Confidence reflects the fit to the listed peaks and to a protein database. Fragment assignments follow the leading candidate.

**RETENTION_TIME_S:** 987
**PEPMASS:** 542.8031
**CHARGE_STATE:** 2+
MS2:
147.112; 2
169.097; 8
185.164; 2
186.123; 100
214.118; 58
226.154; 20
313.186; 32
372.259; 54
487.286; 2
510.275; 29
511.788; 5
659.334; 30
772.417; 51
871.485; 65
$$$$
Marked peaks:
y1 147.112
y3 372.259
y4 487.286
y6 659.334
y7 772.417
y8 871.485
b2 214.118
b3 313.186
a2 186.123
int(PK) 226.154
Proposed peptide: NVVIGDDPKK - 99%
Formula: C47H81N13O16; Monoisotopic mass: 1083.5924 Da; Precursor mass error: -0.7 ppm; Explained intensity: 91%; Bond coverage: 6 of 9; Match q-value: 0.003; Observed mass: 1083.592 Da

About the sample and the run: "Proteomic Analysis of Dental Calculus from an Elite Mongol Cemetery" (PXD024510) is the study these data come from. Sample details: organism: Homo sapiens; material: dental calculus (archaeological); extract: SP3 protein extraction, trypsin digest. The sample was digested using trypsin. For these measurements the instrument was Q Exactive.